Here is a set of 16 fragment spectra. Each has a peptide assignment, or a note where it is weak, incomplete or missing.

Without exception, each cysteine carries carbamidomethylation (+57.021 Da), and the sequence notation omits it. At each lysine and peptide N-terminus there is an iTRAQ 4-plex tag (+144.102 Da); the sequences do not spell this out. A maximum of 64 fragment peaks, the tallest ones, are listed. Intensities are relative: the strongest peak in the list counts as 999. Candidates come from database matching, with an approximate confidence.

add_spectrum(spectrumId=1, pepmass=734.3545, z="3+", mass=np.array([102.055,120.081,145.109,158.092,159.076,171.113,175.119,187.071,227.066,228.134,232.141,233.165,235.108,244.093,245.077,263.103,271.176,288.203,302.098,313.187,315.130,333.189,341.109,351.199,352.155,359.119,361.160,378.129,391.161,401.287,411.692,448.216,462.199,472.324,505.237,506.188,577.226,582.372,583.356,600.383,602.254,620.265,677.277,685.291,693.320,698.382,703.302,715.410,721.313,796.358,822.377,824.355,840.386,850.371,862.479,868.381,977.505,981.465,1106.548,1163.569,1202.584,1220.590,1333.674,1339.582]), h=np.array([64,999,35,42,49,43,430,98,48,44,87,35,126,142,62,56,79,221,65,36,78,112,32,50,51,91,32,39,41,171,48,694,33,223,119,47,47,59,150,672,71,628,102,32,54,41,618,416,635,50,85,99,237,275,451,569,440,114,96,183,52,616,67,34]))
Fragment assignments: y1 175.119 | y2 288.203 | y3 401.287 | y4 472.324 | y5 600.383 | y6 715.410 | y7 862.479 | y8 977.505 | y9 1106.548 | y10 1163.569 | y11 1220.590 | y12 1333.674 | b1 232.141 | b2 333.189 | b3 448.216 | b4 505.237 | b5 620.265 | b6 721.313 | b7 868.381 | b8 981.465 | b12 1339.582 | y1-NH3 158.092 | y2-NH3 271.176 | y5-NH3 583.356 | y6-NH3 698.382 | y11-H2O 1202.584 | b5-H2O 602.254 | b6-H2O 703.302 | b7-H2O 850.371 | a6 693.320 | a7 840.386 | internal GE-CO 159.076 | internal LG 171.113 | internal GE 187.071 | internal ED-H2O 227.066 | internal LGG 228.134 | internal DF-CO 235.108 | internal DQ 244.093 | internal ED 245.077 | internal DF 263.103 | internal GED 302.098 | internal QAL 313.187 | internal DQA 315.130 | internal GGED 359.119 | internal DFD 378.129 | internal FDQ 391.161 | internal FDQA 462.199 | internal DFDQ 506.188 | E immonium 102.055 | F immonium 120.081 | tag ion 145.109
Best match: STN(+0.98)GDTFLGGEDFDQALLR [0.99]
Formula: C92[13C]3H145N24[15N]O35 | Calculated monoisotopic mass: 2200.0406 Da | Stretches of unproven order: none

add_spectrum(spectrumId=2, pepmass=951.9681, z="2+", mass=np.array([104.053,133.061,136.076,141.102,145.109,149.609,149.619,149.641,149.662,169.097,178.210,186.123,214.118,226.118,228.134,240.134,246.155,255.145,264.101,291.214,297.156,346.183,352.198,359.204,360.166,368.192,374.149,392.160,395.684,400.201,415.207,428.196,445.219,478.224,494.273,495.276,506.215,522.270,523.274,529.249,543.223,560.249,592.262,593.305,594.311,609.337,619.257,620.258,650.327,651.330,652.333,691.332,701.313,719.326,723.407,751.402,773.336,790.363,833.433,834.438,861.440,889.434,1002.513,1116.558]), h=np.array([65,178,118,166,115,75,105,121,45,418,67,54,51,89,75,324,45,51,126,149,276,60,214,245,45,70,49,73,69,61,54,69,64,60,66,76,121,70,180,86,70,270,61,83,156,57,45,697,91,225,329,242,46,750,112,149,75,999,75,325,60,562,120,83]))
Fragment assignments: y1 133.061 | y2 264.101 | y4 392.160 | y6 560.249 | b2 346.183 | b3 506.215 | b4 620.258 | b5 719.326 | b6 790.363 | b7 889.434 | b8 1002.513 | b9 1116.558 | y4-H2O 374.149 | y6-NH3 543.223 | b5-H2O 701.313 | b6-NH3 773.336 | a3 478.224 | a4 592.262 | a5 691.332 | a7 861.440 | internal AP-CO 141.102 | internal AP 169.097 | internal NV-CO 186.123 | internal NV 214.118 | internal GAP 226.118 | internal IN 228.134 | internal APA 240.134 | internal GAPA 297.156 | internal PAAGM 428.196 | M immonium 104.053 | tag ion 145.109
Best match: SNCNVAVINVGAPAAGMN [0.99]
Formula: C75[13C]3H131N24[15N]O26S2 | Calculated monoisotopic mass: 1901.9210 Da | Stretches of unproven order: S1-N2, V10-A12, P13-A14, A15-G16

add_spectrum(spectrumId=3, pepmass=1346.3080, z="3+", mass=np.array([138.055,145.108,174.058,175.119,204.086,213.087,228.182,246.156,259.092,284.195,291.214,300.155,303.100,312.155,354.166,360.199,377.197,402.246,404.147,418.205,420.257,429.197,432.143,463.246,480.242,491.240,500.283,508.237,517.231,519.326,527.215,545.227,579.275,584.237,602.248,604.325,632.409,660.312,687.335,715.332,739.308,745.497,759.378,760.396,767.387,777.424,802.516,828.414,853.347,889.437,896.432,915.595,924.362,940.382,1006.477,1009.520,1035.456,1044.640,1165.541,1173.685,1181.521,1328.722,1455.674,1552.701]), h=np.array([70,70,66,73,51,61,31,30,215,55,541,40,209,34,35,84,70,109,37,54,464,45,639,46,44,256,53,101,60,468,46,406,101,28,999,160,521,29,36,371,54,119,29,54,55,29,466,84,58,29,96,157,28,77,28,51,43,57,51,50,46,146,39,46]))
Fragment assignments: y1 175.119 | y4 418.205 | y7 760.396 | y8 889.437 | y10 1165.541 | y13 1552.701 | b1 246.156 | b2 377.197 | b3 508.237 | b4 579.275 | b5 739.308 | b7 853.347 | b8 940.382 | b10 1181.521 | b9-H2O 1035.456 | a3 480.242 | tag ion 145.108
Best match: TMMACGGSIQTSVNALVPDVLGHCQVFEETQIGGER isolated at M+1 [0.80]; TMMACGGSIQTSVN(+0.98)ALVPDVLGHCQVFEETQIGGER [0.10]
Either deamidation, or the instrument picked a heavier isotope.

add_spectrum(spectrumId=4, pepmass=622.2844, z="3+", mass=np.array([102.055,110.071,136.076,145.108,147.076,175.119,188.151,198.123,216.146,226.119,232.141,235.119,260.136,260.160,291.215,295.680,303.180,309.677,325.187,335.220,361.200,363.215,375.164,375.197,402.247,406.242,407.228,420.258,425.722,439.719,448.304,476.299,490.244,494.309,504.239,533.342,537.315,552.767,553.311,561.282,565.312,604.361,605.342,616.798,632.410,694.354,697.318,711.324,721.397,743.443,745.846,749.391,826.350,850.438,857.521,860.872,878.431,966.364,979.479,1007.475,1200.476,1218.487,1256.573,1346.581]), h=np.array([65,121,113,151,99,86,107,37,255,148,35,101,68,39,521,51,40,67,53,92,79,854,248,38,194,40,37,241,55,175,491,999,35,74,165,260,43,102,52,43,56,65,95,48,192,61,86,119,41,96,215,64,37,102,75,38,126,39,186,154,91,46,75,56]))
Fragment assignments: none made
Best match: unknown

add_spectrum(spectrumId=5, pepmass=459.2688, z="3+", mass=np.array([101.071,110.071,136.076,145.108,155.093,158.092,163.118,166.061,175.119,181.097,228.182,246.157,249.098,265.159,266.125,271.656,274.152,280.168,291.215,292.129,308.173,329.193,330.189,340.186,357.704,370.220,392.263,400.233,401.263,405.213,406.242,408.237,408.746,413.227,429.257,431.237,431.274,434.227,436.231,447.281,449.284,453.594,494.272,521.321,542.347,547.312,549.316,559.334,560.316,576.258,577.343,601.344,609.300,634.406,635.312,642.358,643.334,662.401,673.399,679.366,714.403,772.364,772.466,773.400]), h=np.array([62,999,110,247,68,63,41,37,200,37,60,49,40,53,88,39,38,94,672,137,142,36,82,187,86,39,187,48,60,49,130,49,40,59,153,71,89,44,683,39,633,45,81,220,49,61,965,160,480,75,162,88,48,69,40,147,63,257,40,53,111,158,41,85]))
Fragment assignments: y1 291.215 | y2 392.263 | y3 449.284 | y4 577.343 | y5 714.403 | y5++ 357.704 | b1 308.173 | b2 436.231 | b3 549.316 | b4 662.401 | b5++ 400.233 | y3-H2O 431.274 | y4-H2O 559.334 | y4-NH3 560.316 | y4-H2O++ 280.168 | a2 408.237 | a3 521.321 | a4 634.406 | precursor-NH3+++ 453.594 | internal HQ 266.125 | Q immonium 101.071 | H immonium 110.071 | Y immonium 136.076 | tag ion 145.108
Best match: YQLIHQGTK [0.99]
Formula: C57[13C]6H102N16[15N]2O16 | Calculated monoisotopic mass: 1374.7863 Da | Stretches of unproven order: none

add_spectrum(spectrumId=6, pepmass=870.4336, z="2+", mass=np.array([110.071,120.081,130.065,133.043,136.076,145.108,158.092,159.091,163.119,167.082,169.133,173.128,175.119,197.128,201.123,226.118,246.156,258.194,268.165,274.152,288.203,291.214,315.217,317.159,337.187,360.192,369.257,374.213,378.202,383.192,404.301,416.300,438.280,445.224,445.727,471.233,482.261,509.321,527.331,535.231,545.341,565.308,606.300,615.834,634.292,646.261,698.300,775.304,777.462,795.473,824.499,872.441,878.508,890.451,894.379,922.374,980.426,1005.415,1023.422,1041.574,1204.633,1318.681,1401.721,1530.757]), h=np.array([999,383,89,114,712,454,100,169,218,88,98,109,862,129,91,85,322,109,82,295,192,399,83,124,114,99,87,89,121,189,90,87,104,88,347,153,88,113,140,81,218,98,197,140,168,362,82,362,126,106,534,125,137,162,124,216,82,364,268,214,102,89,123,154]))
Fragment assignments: y1 175.119 | y5 565.308 | y7 777.462 | y8 878.508 | y9 1041.574 | y10 1204.633 | y11 1318.681 | b1 274.152 | b3 535.231 | b4 698.300 | y1-NH3 158.092 | y12-CH4SO 1401.721 | b3-CH4SO 471.233 | b4-CH4SO 634.292 | a1 246.156 | F immonium 120.081 | Y immonium 136.076 | tag ion 145.108
Best match: EM(+15.99)NYYTVLFGVSR isolated at M+1 [0.99]
Formula: C76[13C]3H119N18[15N]O23S | Calculated monoisotopic mass: 1737.8518 Da | Stretches of unproven order: V7-L8, F9-S12

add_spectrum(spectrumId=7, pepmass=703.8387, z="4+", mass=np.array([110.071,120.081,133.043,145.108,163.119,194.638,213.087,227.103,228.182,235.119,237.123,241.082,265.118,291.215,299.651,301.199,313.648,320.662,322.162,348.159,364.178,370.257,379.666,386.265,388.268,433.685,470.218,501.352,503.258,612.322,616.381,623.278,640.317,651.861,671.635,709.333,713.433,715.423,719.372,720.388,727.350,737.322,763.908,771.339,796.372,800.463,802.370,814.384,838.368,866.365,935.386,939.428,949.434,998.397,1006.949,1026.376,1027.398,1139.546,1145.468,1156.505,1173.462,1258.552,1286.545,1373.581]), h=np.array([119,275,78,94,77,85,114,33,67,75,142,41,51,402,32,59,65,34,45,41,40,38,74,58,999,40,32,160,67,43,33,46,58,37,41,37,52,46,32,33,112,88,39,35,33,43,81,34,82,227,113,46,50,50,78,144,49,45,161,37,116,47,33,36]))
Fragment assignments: none made
Best match: none found

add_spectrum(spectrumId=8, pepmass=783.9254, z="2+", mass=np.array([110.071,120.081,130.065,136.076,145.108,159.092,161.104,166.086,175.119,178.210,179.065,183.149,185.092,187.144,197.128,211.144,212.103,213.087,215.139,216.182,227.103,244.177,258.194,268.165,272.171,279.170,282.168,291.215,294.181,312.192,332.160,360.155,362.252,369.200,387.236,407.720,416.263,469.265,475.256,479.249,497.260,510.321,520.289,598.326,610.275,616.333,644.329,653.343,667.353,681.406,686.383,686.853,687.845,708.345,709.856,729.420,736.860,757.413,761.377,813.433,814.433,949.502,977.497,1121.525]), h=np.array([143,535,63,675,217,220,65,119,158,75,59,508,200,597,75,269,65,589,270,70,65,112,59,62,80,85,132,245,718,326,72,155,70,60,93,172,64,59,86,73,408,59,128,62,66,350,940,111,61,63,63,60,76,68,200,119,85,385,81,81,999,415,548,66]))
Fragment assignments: y1 166.086 | y2 279.170 | b1 282.168 | b2 369.200 | b3 497.260 | b4 644.329 | b5 757.413 | b6 814.433 | b6++ 407.720 | b7 977.497 | b3-H2O 479.249 | a3 469.265 | a4 616.333 | a5 729.420 | a7 949.502 | internal PI-CO 183.149 | internal IT-CO 187.144 | internal IT-H2O 197.128 | internal PI 211.144 | internal IT 215.139 | internal PIT-H2O 294.181 | internal PIT 312.192 | internal YPIT 475.256 | H immonium 110.071 | F immonium 120.081 | Y immonium 136.076 | tag ion 145.108
Best match: HSQFIGYPITLF [0.99]
Formula: C74[13C]3H111N16[15N]O18 | Calculated monoisotopic mass: 1565.8364 Da | Stretches of unproven order: P8-T10

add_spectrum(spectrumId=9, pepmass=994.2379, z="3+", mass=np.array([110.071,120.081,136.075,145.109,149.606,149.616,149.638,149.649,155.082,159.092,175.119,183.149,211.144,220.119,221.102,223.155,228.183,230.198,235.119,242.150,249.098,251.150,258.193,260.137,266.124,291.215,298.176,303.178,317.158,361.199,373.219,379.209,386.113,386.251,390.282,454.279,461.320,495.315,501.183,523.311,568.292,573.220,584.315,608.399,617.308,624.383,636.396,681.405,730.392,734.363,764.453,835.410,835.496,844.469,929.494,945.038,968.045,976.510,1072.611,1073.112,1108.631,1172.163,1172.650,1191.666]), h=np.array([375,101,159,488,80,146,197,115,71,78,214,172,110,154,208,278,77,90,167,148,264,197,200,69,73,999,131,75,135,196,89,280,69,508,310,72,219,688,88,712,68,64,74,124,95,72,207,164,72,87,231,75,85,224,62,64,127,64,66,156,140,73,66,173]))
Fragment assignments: y1 291.215 | y2 390.282 | y3 461.320 | y4 624.383 | y5 681.405 | y6 844.469 | y9 1191.666 | y17++ 1072.611 | y19++ 1172.163 | b1 258.193 | b2 386.251 | b3 523.311 | b4 636.396 | b5 764.453 | b6 835.496 | a1 230.198 | a3 495.315 | a4 608.399 | internal PL-CO 183.149 | internal PL 211.144 | internal HI-CO 223.155 | internal PH 235.119 | internal IQ 242.150 | internal HI 251.150 | internal QH 266.124 | internal PLS 298.176 | internal QHI 379.209 | internal PHIYG 568.292 | H immonium 110.071 | Y immonium 136.075 | W immonium 159.092 | tag ion 145.109 | y17++ M+1 1073.112
Best match: LQHIQAPLSWTLVRPHIYGYAVK isolated at M+2 [0.99]
Formula: C136[13C]6H220N36[15N]2O32 | Calculated monoisotopic mass: 2977.6898 Da | Stretches of unproven order: P7-R14, P15-I17

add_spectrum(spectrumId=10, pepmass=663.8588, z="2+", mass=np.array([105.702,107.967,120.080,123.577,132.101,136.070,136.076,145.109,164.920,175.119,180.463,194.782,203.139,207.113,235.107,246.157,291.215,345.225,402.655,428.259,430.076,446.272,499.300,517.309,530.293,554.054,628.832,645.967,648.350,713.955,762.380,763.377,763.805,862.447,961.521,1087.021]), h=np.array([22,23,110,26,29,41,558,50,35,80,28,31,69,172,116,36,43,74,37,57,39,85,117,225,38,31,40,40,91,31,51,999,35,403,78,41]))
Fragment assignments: y1 132.101 | y2 203.139 | b1 246.157 | b2 345.225 | b3 446.272 | b4 517.309 | b5 648.350 | b6 763.377 | b7 862.447 | b8 961.521 | b3-H2O 428.259 | b4-H2O 499.300 | internal YA-CO 207.113 | internal YA 235.107 | Y immonium 136.076 | tag ion 145.109
Best match: TVTAMDVVYAL [0.99]
Formula: C57[13C]3H99N12[15N]O18S | Calculated monoisotopic mass: 1325.7023 Da | Stretches of unproven order: none

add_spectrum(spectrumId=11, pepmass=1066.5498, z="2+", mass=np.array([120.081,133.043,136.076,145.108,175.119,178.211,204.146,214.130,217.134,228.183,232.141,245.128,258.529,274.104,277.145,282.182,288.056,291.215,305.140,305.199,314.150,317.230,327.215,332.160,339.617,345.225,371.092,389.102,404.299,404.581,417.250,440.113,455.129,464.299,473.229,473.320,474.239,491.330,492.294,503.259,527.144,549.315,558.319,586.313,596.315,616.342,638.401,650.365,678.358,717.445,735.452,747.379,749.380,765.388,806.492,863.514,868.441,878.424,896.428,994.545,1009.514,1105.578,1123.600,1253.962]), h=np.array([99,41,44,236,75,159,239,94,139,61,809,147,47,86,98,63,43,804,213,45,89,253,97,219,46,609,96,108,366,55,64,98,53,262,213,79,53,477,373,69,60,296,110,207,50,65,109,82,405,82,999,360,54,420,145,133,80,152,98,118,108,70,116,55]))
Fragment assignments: y1 291.215 | y2 404.299 | y3 491.330 | y4 638.401 | y5 735.452 | y6 806.492 | y7 863.514 | y8 994.545 | y9 1123.600 | b1 232.141 | b2 345.225 | b3 492.294 | b4 549.315 | b5 678.358 | b6 765.388 | b7 896.428 | b8 1009.514 | y3-H2O 473.320 | y5-H2O 717.445 | y9-H2O 1105.578 | b2-H2O 327.215 | b6-H2O 747.379 | b7-H2O 878.424 | a1 204.146 | a2 317.230 | a3 464.299 | a5 650.365 | a7 868.441 | internal PF-CO 217.134 | internal PF 245.128 | internal GES 274.104 | internal PFS-H2O 314.150 | internal PFS 332.160 | F immonium 120.081 | tag ion 145.108
Best match: SIFGESMIEMGAPFSLK [0.99]
Formula: C91[13C]6H154N20[15N]2O27S2 | Calculated monoisotopic mass: 2131.0937 Da | Stretches of unproven order: none

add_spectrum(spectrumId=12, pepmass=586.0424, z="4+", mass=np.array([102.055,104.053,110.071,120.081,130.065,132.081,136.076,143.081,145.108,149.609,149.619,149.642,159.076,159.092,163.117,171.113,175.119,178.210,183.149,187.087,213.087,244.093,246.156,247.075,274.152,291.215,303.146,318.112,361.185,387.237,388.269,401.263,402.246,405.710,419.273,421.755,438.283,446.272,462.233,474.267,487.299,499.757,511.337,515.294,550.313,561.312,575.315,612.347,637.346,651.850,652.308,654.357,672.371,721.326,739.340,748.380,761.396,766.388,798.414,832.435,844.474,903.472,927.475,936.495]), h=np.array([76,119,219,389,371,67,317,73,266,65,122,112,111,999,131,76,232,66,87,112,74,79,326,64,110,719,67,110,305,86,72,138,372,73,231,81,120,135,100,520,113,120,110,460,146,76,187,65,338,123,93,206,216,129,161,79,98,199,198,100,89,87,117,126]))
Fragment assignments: y1 291.215 | y2 419.273 | y3 550.313 | y4 637.346 | y5 766.388 | y7 936.495 | b1 246.156 | b2 361.185 | b3 474.267 | b5 672.371 | y2-H2O 401.263 | y2-NH3 402.246 | y5-H2O 748.380 | b5-H2O 654.357 | b7-H2O 927.475 | a3 446.272 | internal AA 143.081 | internal SA 159.076 | internal GL 171.113 | internal DAG 244.093 | internal MD 247.075 | internal AMD 318.112 | E immonium 102.055 | M immonium 104.053 | W immonium 159.092 | tag ion 145.108
Best match: TDLPTWSAAMDAGLESMQK isolated at M+1 [0.99]
Formula: C95[13C]6H162N24[15N]2O33S2 | Calculated monoisotopic mass: 2339.1381 Da | Stretches of unproven order: P4-T5, W6-A12, G13-L14

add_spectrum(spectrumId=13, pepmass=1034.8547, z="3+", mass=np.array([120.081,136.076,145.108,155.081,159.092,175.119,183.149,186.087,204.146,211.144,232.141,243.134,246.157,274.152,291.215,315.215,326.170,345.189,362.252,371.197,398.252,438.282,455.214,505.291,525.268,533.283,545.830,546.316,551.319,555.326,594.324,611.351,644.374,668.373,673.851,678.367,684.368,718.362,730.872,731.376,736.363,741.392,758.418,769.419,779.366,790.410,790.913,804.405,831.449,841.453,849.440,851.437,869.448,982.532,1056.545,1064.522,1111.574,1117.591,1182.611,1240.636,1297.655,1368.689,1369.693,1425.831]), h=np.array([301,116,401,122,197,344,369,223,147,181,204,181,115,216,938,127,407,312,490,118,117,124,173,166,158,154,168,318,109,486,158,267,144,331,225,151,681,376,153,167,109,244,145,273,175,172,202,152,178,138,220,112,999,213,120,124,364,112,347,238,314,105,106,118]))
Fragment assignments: y1 291.215 | y2 362.252 | y4 678.367 | y6 849.440 | y9 1064.522 | b1 232.141 | b4 533.283 | b6 718.362 | b7 831.449 | b11++ 673.851 | b12++ 730.872 | b13++ 804.405 | y3-H2O 546.316 | y3-NH3++ 274.152 | b9-NH3 1117.591 | a1 204.146 | a4 505.291 | internal GAG 186.087 | F immonium 120.081 | W immonium 159.092 | tag ion 145.108 | b12++ M+1 731.376
Best match: SGPFGQIFRPDNFVFGQSGAGNNW(+15.99)AK [0.40]

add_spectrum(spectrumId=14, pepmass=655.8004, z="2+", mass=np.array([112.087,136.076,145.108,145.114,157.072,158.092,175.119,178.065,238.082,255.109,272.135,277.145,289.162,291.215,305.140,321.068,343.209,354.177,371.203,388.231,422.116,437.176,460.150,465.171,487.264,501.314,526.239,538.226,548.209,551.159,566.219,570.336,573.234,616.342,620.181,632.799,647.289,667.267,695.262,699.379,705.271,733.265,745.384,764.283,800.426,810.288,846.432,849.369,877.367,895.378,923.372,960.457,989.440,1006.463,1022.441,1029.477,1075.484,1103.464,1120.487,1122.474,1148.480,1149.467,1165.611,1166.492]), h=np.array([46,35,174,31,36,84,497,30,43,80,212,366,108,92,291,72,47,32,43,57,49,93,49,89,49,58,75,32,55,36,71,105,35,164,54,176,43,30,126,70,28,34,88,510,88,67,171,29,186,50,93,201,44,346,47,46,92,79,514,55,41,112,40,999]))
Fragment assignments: y1 175.119 | y2 289.162 | y3 388.231 | y4 501.314 | y5 616.342 | y6 745.384 | y7 846.432 | y8 1006.463 | b1 305.140 | b2 465.171 | b3 566.219 | b4 695.262 | b5 810.288 | b6 923.372 | b7 1022.441 | y1-NH3 158.092 | y2-NH3 272.135 | y3-NH3 371.203 | y8-NH3 989.440 | b3-H2O 548.209 | a1 277.145 | a2 437.176 | a3 538.226 | a4 667.267 | a6 895.378 | precursor-NH3++ 647.289 | R-NH3 immonium 112.087 | tag ion 145.108
Best match: CCTES(+27.99)LVNR [0.90]
Formula: C48[13C]3H87N16[15N]O19S2 | Calculated monoisotopic mass: 1309.5877 Da | Stretches of unproven order: none

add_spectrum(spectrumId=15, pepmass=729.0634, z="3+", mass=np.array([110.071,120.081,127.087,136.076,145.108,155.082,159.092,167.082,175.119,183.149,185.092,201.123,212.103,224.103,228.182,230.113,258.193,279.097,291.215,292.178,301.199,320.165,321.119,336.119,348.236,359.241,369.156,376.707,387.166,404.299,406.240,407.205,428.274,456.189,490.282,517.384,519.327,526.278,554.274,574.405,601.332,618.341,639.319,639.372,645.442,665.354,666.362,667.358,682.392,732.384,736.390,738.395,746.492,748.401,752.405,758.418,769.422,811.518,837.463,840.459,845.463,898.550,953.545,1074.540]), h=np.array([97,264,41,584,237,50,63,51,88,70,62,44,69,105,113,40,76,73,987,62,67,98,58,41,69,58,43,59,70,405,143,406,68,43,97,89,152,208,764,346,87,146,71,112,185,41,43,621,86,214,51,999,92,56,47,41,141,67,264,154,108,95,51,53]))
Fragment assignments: y1 291.215 | y2 406.240 | y3 519.327 | y4 682.392 | y5 769.422 | y6 840.459 | y7 953.545 | b1 258.193 | b2 359.241 | b3 490.282 | b4 618.341 | b5 732.384 | b6 845.463 | b8 1074.540 | Y immonium 136.076 | tag ion 145.108
Best match: ITMQNLNDRLASYLDK isolated at M+2 [0.85]; LTMQNLNDRLASYLDK isolated at M+2 [0.15]
These differ only by I and L, which have the same mass.
Formula: C89[13C]6H159N25[15N]2O29S | Calculated monoisotopic mass: 2182.1660 Da | Stretches of unproven order: N7-D8

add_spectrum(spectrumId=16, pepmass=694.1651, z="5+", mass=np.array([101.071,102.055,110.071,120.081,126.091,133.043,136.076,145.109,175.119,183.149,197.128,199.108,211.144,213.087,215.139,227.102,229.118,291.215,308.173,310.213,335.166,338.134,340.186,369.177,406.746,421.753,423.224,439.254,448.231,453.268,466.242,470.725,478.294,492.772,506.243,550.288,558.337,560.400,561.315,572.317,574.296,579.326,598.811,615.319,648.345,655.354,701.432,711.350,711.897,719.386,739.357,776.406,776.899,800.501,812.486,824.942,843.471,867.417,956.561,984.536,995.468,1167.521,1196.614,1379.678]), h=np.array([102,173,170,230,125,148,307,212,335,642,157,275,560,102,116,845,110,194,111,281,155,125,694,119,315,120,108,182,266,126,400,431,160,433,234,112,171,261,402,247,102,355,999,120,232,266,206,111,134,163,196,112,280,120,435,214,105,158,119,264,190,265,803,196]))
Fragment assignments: y1 175.119 | y3 560.400 | y5 812.486 | y5++ 406.746 | y7 984.536 | y7++ 492.772 | y8++ 550.288 | y9 1196.614 | y9++ 598.811 | y10++ 655.354 | y11++ 711.897 | y13++ 824.942 | b1 308.173 | b3 466.242 | b4 579.326 | b5 739.357 | b6 867.417 | b7 995.468 | b9 1167.521 | b11 1379.678 | b3-H2O 448.231 | b4-H2O 561.315 | internal PI-CO 183.149 | internal VP 197.128 | internal EP-CO 199.108 | internal PI 211.144 | internal PD 213.087 | internal EP 227.102 | internal VE 229.118 | internal IVP 310.213 | internal PEI 340.186 | internal PIVE 439.254 | internal PEIL 453.268 | Q immonium 101.071 | E immonium 102.055 | H immonium 110.071 | C(cam) immonium 133.043 | Y immonium 136.076 | tag ion 145.109
Best match: YASICQQN(+0.98)GIVPIVEPEILPDGDHDLKR isolated at M+1 [0.90]
Formula: C147[13C]6H245N39[15N]2O48S | Calculated monoisotopic mass: 3464.7853 Da | Stretches of unproven order: A2-S3, N8-G9, I10-V11, P12-E15, P16-E17, G22-D23, H24-D25, L26-K27

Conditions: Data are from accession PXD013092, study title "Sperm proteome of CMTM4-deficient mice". Organism of origin: Mus musculus. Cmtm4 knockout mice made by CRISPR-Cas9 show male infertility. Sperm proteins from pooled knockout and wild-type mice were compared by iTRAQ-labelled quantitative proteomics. The protein sample was treated with trypsin for digestion. Spectra were acquired on Q Exactive.